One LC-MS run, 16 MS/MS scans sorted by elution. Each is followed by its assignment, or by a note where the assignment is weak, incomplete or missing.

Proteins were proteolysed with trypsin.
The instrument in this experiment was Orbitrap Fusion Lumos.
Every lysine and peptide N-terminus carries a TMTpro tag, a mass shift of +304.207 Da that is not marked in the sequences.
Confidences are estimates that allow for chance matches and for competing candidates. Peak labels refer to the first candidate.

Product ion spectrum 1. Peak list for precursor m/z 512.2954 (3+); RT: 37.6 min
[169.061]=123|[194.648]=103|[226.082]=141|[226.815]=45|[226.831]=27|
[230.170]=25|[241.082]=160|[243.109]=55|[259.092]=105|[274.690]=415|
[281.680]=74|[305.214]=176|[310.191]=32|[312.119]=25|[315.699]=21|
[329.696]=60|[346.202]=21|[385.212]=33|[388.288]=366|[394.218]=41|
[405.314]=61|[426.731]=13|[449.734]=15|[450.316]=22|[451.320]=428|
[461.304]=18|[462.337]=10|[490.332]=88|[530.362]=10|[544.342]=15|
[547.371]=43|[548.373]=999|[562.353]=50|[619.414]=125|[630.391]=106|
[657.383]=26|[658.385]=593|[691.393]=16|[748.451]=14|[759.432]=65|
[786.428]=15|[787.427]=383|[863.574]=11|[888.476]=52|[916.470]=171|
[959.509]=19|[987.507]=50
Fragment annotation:
- y1 +K, 451.32
- y2 +P, 548.37
- y2^2+, 274.69
- y3 +A, 619.41
- y4 +E, 748.45
- b5, 787.43
- b6 +E, 916.47
- b7 +A, 987.51
- y2-H2O, 530.36
- a5, 759.43
- a6, 888.48
- a7, 959.51
- tag ion, 305.21
Candidates, best first:
#1 NP[+15.9949]ASPEAPK, unlikely
#2 NPASP[+15.9949]EAPK, unlikely
Observed mass: 1533.864 Da

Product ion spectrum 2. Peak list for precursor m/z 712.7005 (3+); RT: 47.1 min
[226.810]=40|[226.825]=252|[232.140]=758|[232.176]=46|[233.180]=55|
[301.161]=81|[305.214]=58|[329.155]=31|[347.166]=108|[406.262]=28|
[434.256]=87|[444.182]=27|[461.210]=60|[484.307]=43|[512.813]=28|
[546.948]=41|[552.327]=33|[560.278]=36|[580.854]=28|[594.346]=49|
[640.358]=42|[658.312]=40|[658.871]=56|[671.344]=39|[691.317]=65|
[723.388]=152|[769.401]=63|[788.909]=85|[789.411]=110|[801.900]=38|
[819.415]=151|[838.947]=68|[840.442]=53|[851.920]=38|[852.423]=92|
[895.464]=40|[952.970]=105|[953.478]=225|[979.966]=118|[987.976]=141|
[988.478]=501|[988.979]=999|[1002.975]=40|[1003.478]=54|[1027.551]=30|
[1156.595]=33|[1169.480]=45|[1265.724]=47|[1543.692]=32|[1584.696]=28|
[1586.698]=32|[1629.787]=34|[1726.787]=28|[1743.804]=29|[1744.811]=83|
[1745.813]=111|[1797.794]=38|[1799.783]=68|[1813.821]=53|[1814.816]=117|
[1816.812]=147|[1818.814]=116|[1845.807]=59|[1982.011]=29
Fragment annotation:
- y2 +GR, 232.14
- y3 +N[+0.9840], 347.17
- y4 +N, 461.21
- y5 +V, 560.28
- y6 +M, 691.32
- y10, 1169.48
- y12^2+ +TK, 851.92
- b1 +E, 434.26
- b3^2+ +TK, 484.31
- b4^2+ +G, 512.81
- b5^2+ +Y, 594.35
- b6^2+ +E, 658.87
- b7^2+ +E, 723.39
- b8^2+ +M, 788.91
- b10^2+ +VN, 895.46
- b11^2+ +N[+0.9840], 952.97
- y3-H2O, 329.16
- y4-NH3, 444.18
- a1, 406.26
- tag ion, 305.21
- b8^2+ 13C, 789.41
- b11^2+ 13C, 953.48
Candidates, best first:
#1 ETKGYEEMVNN[+0.9840]GR, confident
PTMs: deamidation on N11
Calculated monoisotopic mass: 2135.0814 Da
Mass error: -0.8 ppm
Backbone bonds with an ion: 10 of 12
Observed mass: 2135.080 Da

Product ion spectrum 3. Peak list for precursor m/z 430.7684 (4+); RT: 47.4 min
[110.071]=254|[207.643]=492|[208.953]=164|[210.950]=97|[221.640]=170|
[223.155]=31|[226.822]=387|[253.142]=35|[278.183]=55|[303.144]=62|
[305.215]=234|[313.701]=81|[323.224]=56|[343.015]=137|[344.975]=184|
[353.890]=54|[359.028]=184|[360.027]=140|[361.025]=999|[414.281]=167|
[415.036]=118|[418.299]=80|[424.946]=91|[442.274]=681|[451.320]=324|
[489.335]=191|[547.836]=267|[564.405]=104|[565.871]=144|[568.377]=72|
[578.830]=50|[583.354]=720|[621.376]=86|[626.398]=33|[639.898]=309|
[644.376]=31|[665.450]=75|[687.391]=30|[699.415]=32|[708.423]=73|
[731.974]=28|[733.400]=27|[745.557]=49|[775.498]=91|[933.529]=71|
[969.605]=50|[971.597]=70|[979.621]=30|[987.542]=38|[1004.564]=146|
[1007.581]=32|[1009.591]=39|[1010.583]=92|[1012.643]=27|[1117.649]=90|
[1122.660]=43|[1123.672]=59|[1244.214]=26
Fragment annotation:
- y1 +K, 451.32
- y2 +L, 564.41
- y4 +PN, 775.50
- y6^2+ +YR, 547.84
- y7^2+ +A, 583.35
- y8^2+ +L, 639.90
- b1 +H, 442.27
- b1^2+, 221.64
- b2^2+ +L, 278.18
- b3 +A, 626.40
- b3^2+, 313.70
- b7^2+, 578.83
- a1, 414.28
- Imm-H, 110.07
- tag ion, 305.22
Candidates, best first:
#1 HLAYRPNLK, confident
PTMs: only the fixed ones
Calculated monoisotopic mass: 1719.0441 Da
Mass error: +0.2 ppm
Backbone bonds with an ion: 6 of 8
Protein's organism: Bdellovibrio bacteriovorus
Observed mass: 1719.044 Da
Specificity: one end was not made by the enzyme

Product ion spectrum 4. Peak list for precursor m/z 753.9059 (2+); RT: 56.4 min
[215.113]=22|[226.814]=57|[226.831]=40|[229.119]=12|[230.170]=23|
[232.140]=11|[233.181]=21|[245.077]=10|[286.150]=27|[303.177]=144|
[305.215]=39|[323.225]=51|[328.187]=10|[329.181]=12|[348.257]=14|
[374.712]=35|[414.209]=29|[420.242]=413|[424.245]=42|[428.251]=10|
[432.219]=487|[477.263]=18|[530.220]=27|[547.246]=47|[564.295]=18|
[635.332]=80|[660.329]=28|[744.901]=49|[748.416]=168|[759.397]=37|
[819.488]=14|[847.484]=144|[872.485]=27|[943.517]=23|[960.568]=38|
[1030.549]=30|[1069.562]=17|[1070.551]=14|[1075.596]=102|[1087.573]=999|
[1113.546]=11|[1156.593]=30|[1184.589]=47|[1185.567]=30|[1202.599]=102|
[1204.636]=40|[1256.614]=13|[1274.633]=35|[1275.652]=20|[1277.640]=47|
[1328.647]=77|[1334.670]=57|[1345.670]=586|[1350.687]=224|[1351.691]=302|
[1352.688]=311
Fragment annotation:
- y2 +GR, 232.14
- y3 +A, 303.18
- y4 +E, 432.22
- y5 +D, 547.25
- y6 +I, 660.33
- y7 +V, 759.40
- y8 +L, 872.49
- y9 +A, 943.52
- y10 +S, 1030.55
- y11 +G, 1087.57
- b1 +N[+0.9840], 420.24
- b2 +G, 477.26
- b3 +S, 564.30
- b4 +A, 635.33
- b5 +L, 748.42
- b6 +V, 847.48
- b7 +I, 960.57
- b8 +D, 1075.60
- b9 +E, 1204.64
- y2-NH3, 215.11
- y3-NH3, 286.15
- y4-H2O, 414.21
- y5-NH3, 530.22
- y11-H2O, 1069.56
- y11-NH3, 1070.55
- a6, 819.49
- prec-H2O^2+, 744.90
- int ID, 229.12
- int DE, 245.08
- int VID, 328.19
- int GSAL, 329.18
- tag ion, 305.22
Candidates, best first:
#1 N[+0.9840]GSALVIDEAGR, confident
PTMs: deamidation on N1
Calculated monoisotopic mass: 1505.8010 Da
Mass error: -2.5 ppm
Backbone bonds with an ion: 10 of 11
Protein's organism: Bdellovibrio bacteriovorus
Observed mass: 1505.797 Da

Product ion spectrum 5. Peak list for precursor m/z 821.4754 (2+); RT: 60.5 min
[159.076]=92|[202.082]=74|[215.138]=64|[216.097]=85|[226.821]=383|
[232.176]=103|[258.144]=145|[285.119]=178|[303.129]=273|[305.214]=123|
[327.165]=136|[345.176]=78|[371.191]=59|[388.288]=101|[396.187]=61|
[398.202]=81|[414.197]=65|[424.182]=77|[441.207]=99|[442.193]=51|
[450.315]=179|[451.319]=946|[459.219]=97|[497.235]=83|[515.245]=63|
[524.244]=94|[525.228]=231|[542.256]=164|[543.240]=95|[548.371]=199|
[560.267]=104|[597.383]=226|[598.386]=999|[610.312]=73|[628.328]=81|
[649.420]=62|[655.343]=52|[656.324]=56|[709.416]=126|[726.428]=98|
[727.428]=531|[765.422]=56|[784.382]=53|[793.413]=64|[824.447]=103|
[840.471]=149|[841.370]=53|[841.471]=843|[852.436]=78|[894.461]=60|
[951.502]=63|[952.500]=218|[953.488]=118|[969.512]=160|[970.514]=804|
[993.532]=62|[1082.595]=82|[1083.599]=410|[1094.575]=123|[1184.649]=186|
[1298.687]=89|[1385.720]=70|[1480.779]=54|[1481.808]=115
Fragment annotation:
- y1 +K, 451.32
- y2 +P, 548.37
- y3 +T, 649.42
- b4, 793.41
- b5 +T, 894.46
- b6 +V, 993.53
- b7 +T, 1094.58
- a4, 765.42
- tag ion, 305.21
Candidates, best first:
#1 W[+31.9898]NGVTVTPK, unlikely
Observed mass: 1640.936 Da

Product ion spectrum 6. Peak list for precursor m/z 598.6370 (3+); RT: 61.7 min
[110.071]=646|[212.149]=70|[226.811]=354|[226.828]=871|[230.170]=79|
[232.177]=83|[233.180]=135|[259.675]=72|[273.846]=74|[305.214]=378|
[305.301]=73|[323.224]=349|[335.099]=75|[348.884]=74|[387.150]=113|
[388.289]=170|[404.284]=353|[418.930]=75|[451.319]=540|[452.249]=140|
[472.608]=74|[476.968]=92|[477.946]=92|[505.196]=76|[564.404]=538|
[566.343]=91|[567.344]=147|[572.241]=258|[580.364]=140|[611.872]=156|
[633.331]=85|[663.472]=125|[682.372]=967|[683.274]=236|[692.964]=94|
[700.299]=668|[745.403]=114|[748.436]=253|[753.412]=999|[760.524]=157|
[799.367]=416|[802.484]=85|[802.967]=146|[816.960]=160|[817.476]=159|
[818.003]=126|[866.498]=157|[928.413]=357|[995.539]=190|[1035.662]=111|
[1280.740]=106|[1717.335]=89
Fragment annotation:
- y5, 572.24
- y6 +Q, 700.30
- y7 +V, 799.37
- y8 +E, 928.41
- b1 +V, 404.28
- b2 +Y, 567.34
- b3 +D, 682.37
- b4 +A, 753.41
- b5 +L, 866.50
- b6 +E, 995.54
- y6-NH3, 683.27
- tag ion, 305.21
Candidates, best first:
#1 VYDALEVQNGN[-17.0265]ER, unlikely
#2 VYDALEVQN[-17.0265]GNER, unlikely
Observed mass: 1792.889 Da

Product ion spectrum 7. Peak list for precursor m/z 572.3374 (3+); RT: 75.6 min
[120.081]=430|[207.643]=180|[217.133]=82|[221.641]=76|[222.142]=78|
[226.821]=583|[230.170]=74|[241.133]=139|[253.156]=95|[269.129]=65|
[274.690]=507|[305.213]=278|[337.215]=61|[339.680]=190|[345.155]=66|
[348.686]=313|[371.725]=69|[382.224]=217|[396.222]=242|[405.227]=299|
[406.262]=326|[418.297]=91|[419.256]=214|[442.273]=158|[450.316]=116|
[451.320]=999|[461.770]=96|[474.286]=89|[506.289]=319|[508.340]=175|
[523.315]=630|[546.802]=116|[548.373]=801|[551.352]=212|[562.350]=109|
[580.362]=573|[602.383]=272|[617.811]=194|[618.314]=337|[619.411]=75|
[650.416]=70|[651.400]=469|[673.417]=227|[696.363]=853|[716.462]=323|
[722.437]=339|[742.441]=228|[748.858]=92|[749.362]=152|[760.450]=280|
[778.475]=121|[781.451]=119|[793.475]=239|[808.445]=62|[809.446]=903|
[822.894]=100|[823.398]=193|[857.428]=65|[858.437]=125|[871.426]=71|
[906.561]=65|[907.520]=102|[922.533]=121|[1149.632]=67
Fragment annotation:
- y1 +K, 451.32
- y2 +E, 580.36
- y3 +A, 651.40
- y4 +A, 722.44
- y5 +A, 793.48
- y6 +L, 906.56
- b1 +N, 419.26
- b2 +S, 506.29
- b3 +W[+3.9949], 696.36
- b4 +L, 809.45
- b5 +L, 922.53
- y2-H2O, 562.35
- a4, 781.45
- tag ion, 305.21
Candidates, best first:
#1 NSW[+3.9949]LLAAAEK, probable
PTMs: oxidation to kynurenine on W3
Calculated monoisotopic mass: 1713.9911 Da
Mass error: -0.4 ppm
Backbone bonds with an ion: 9 of 9
Protein's organism: Bdellovibrio bacteriovorus
Observed mass: 1713.990 Da

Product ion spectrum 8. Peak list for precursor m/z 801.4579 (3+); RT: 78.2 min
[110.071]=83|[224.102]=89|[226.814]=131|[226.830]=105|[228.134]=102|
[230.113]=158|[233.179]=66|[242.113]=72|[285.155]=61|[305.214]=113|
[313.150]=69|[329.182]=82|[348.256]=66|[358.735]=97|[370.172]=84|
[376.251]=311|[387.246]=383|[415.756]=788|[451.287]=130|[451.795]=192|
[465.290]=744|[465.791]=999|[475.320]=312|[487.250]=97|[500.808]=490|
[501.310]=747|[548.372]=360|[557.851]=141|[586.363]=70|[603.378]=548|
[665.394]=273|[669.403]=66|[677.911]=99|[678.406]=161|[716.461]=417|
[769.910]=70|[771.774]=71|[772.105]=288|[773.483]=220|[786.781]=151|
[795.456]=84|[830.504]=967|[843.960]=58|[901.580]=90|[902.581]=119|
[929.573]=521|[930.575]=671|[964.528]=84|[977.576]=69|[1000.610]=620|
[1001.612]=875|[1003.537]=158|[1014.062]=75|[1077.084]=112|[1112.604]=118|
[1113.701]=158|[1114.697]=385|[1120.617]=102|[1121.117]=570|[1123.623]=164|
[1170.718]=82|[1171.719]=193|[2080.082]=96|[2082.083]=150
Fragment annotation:
- y2 +PK, 548.37
- y6, 1003.54
- b4, 665.39
- Imm-H, 110.07
- tag ion, 305.21
Candidates, best first:
#1 GFGVPTLIAVHPENDPK picked at isotope +3, unlikely
Observed mass: 2401.352 Da (M+3 peak)

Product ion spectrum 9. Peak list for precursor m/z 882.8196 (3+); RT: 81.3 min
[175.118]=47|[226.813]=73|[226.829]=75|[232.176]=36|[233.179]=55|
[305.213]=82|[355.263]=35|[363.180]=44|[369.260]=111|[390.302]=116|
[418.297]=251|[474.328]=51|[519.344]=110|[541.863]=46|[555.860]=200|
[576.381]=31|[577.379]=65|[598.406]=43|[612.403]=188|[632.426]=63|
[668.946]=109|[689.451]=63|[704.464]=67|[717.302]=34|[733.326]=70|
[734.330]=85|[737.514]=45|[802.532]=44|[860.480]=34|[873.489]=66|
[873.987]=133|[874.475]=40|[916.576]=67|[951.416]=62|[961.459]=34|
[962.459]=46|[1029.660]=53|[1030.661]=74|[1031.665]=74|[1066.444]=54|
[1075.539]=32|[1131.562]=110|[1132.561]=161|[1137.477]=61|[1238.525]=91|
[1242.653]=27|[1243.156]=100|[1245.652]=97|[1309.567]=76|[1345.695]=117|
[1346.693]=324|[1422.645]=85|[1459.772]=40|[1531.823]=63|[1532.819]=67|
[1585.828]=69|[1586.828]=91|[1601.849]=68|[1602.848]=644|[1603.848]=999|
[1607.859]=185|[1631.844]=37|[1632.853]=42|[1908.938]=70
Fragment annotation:
- y1 +R, 175.12
- y9, 951.42
- y10 +D, 1066.44
- y11 +A, 1137.48
- y12 +T, 1238.53
- y13 +A, 1309.57
- y14 +L, 1422.65
- y18, 1908.94
- b1 +K, 737.51
- b1^2+, 369.26
- b3^2+ +PL, 474.33
- b4^2+ +Y, 555.86
- b5^2+ +I, 612.40
- b6^2+ +L, 668.95
- b7^2+ +A, 704.46
- tag ion, 305.21
Candidates, best first:
#1 KPLYILATADEETSMAGAR picked at isotope +1, confident
PTMs: only the fixed ones
Calculated monoisotopic mass: 2644.4391 Da
Backbone bonds with an ion: 10 of 18
Observed mass: 2645.437 Da (M+1 peak)

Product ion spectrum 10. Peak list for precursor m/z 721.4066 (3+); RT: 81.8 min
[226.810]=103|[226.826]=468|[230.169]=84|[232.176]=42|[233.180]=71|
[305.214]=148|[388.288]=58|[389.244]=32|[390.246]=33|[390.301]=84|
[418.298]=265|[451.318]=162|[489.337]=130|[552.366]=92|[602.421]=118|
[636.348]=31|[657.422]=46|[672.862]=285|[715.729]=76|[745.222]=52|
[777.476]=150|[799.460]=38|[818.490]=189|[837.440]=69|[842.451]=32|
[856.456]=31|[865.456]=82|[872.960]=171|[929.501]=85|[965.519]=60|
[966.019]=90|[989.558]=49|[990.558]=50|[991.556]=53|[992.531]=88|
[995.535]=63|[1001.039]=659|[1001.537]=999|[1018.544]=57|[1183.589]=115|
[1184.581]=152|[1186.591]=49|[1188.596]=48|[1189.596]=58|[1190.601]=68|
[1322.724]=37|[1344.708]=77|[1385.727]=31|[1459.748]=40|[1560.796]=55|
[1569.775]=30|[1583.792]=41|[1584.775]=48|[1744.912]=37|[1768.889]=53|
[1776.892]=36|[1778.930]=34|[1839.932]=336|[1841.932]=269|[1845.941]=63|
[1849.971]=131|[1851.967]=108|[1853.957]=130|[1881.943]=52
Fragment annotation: -
Candidates, best first: no reliable match
Observed mass: 2161.198 Da

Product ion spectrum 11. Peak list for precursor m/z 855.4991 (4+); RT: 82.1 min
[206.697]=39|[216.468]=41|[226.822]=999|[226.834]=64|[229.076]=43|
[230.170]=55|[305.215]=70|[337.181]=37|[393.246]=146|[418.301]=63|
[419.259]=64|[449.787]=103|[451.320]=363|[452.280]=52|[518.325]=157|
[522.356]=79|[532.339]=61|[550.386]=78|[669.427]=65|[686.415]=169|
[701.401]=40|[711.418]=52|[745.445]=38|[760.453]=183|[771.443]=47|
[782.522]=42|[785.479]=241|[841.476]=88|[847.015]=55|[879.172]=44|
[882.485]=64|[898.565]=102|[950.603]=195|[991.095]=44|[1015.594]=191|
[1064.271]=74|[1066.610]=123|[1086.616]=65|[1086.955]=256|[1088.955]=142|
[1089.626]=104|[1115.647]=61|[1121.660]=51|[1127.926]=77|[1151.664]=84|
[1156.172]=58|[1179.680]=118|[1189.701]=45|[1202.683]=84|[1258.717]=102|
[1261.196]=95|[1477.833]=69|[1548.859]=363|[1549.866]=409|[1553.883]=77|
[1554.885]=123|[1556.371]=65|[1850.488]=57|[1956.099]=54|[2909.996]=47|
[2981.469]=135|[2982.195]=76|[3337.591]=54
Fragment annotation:
- y1 +K, 451.32
- y2 +V, 550.39
- y13^2+, 1015.59
- y15^2+ +VT, 1115.65
- y17^2+ +GA, 1179.68
- y18^2+ +Y, 1261.20
- b1 +N, 419.26
- b2 +V, 518.33
- b4 +PA, 686.42
- b5 +V, 785.48
- b6 +I, 898.57
- b9 +YGA, 1189.70
- tag ion, 305.22
Candidates, best first:
#1 NVPAVIYGAVTPTNVSVGEKEIVK and a sodium ion in place of a proton (+21.982 Da), position not fixed by the fragments, possible
Observed mass: 3417.967 Da

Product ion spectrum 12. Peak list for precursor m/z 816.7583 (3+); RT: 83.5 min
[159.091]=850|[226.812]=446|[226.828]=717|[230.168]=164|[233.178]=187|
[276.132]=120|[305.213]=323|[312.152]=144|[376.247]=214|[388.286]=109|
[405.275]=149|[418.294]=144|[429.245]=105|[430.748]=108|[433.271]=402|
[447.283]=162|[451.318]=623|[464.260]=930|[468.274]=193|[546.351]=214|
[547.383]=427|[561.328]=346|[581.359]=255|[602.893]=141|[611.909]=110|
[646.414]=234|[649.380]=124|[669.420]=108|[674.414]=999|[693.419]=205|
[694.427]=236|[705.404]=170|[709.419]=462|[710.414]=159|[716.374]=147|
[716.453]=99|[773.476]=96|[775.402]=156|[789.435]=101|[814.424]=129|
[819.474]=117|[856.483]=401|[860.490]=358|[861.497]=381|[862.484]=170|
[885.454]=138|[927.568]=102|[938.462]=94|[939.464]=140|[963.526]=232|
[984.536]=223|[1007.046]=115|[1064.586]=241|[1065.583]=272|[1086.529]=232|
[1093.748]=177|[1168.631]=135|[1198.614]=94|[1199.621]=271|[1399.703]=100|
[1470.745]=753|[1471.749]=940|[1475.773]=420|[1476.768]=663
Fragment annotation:
- y1 +K, 451.32
- y4 +TDM[+15.9949], 814.42
- y5 +A, 885.45
- b1 +Y, 468.27
- b2 +I, 581.36
- b3 +Q, 709.42
- b4 +F, 856.48
- b5 +Q, 984.54
- y3-CH4SO, 649.38
- y10-CH4SO, 1399.70
- tag ion, 305.21
Candidates, best first:
#1 YIQFQIGNYMATDM[+15.9949]K picked at isotope +1, probable
PTMs: oxidation on M14
Calculated monoisotopic mass: 2446.2522 Da
Backbone bonds with an ion: 8 of 14
Protein's organism: Bdellovibrio bacteriovorus
Observed mass: 2447.253 Da (M+1 peak)

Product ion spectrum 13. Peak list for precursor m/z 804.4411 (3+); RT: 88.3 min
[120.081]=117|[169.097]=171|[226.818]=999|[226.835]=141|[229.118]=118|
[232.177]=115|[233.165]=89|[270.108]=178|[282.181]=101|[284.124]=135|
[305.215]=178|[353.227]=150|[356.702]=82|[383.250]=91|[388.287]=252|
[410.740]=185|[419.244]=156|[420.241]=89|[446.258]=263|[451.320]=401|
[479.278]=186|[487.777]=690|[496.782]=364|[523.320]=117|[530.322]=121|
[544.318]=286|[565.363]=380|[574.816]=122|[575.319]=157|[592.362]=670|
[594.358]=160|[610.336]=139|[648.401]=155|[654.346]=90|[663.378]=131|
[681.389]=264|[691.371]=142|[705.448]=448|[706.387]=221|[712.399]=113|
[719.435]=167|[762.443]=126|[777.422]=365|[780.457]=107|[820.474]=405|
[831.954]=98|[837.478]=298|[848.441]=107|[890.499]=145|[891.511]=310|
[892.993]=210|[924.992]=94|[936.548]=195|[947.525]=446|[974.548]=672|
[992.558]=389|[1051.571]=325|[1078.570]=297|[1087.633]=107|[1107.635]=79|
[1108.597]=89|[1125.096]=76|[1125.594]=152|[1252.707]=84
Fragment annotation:
- y6, 706.39
- y7 +A, 777.42
- y9 +GI, 947.53
- y10 +M, 1078.57
- b2 +AF, 523.32
- b3 +A, 594.36
- b4 +S, 681.39
- b5 +V, 780.46
- b6 +G, 837.48
- b7 +V, 936.55
- b8 +D, 1051.57
- b4-H2O, 663.38
- b5-H2O, 762.44
- int PAL, 282.18
- int DPA, 284.12
- Imm-F, 120.08
- tag ion, 305.22
Candidates, best first:
#1 AFASVGVDPALMGIAPVYATR picked at isotope +1, confident
PTMs: only the fixed ones
Calculated monoisotopic mass: 2409.3051 Da
Backbone bonds with an ion: 11 of 20
Observed mass: 2410.301 Da (M+1 peak)

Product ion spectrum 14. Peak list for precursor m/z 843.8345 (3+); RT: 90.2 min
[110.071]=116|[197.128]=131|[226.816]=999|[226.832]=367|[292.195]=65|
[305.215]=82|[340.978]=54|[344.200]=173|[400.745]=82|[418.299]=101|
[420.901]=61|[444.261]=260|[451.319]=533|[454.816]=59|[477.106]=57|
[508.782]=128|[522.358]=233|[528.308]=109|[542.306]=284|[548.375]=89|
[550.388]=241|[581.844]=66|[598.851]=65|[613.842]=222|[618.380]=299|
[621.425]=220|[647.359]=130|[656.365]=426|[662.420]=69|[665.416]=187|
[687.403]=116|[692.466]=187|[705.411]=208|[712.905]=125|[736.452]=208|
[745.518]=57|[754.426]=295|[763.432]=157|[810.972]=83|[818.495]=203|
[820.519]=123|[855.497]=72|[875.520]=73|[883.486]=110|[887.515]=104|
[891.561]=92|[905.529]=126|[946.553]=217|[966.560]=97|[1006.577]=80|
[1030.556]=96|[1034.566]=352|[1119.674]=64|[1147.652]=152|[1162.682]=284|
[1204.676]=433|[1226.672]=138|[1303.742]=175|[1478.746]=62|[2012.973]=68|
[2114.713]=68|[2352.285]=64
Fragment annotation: -
Candidates, best first: none found
Observed mass: 2528.482 Da

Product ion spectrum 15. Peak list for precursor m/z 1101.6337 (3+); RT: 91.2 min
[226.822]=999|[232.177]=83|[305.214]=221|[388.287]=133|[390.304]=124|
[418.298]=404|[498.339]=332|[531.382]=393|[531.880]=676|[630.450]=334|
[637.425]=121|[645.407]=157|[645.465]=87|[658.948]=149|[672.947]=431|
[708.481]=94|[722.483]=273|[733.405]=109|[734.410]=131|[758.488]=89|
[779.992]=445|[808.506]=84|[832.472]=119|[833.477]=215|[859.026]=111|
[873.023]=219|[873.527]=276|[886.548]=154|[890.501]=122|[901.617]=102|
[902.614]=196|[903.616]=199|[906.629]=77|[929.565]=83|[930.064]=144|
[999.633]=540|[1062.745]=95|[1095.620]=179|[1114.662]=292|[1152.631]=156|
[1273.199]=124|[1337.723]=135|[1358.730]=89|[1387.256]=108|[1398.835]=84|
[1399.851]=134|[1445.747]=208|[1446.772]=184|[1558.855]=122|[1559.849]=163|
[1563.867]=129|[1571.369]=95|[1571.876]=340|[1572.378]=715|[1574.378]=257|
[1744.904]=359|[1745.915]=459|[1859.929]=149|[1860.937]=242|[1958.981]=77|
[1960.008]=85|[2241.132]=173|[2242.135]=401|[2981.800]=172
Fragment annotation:
- y4, 498.34
- y5 +F, 645.41
- y6 +L, 758.49
- y7 +Q, 886.55
- y8 +I, 999.63
- y9 +D, 1114.66
- y11 +ED, 1358.73
- y12 +S, 1445.75
- y13 +L, 1558.86
- y15 +GE, 1744.90
- y16 +N[+0.9840], 1859.93
- y17 +V, 1958.98
- y20 +PNA, 2241.13
- b1 +L, 418.30
- b2 +I, 531.38
- b3 +V, 630.45
- b4 +K, 1062.75
- b4^2+, 531.88
- b6^2+ +PN, 637.43
- b7^2+ +A, 672.95
- b8^2+ +V, 722.48
- b9^2+ +N[+0.9840], 779.99
- b10^2+ +G, 808.51
- b11^2+ +E, 873.02
- b12^2+ +L, 929.57
- b16^2+, 1152.63
- b18^2+ +IQ, 1273.20
- a1, 390.30
- prec-H2O^3+, 1095.62
- int IVK, 645.47
- tag ion, 305.21
- b11^2+ 13C, 873.53
- b12^2+ 13C, 930.06
- y13 13C, 1559.85
- y15 13C, 1745.92
- y16 13C, 1860.94
- y20 13C, 2242.14
Candidates, best first:
#1 LIVKPNAVN[+0.9840]GELSEDDIQLFPLLR, confident
PTMs: deamidation on N9
Calculated monoisotopic mass: 3301.8783 Da
Mass error: +0.3 ppm
Backbone bonds with an ion: 18 of 23
Observed mass: 3301.879 Da

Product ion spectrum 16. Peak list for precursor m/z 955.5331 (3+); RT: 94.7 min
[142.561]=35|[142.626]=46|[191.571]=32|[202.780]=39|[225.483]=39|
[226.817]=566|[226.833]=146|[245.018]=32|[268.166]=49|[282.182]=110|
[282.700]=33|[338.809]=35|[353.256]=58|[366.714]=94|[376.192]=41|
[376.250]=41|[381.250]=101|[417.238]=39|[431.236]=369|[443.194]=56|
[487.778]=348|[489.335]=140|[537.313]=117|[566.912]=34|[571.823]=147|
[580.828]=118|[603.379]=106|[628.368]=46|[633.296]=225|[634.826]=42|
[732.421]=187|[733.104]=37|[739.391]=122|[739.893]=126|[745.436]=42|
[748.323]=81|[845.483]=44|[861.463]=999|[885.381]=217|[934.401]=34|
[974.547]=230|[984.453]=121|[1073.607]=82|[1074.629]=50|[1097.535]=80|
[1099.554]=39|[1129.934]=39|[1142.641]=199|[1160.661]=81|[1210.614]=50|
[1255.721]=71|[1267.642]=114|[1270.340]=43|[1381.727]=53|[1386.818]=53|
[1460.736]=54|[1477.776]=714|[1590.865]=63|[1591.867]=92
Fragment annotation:
- y3 +SNR, 376.19
- y5 +QE, 633.30
- y6 +D, 748.32
- y7 +H, 885.38
- y7^2+, 443.19
- y8 +V, 984.45
- y9 +L, 1097.54
- y10 +L, 1210.61
- y11 +G, 1267.64
- y13 +PL, 1477.78
- y13^2+, 739.39
- y14 +L, 1590.87
- b1 +A, 376.25
- b2 +I, 489.34
- b3 +N, 603.38
- b4 +E, 732.42
- b5 +E, 861.46
- b6 +I, 974.55
- b7 +V, 1073.61
- b10 +SLL, 1386.82
- b8-H2O, 1142.64
- b9-H2O, 1255.72
- int PLG, 268.17
- int LPLG, 381.25
- y13^2+ 13C, 739.89
- y14 13C, 1591.87
Candidates, best first:
#1 AINEEIVSLLPLGLLVHDQESNR picked at isotope +1, confident
PTMs: only the fixed ones
Calculated monoisotopic mass: 2862.5776 Da
Backbone bonds with an ion: 17 of 22
Observed mass: 2863.577 Da (M+1 peak)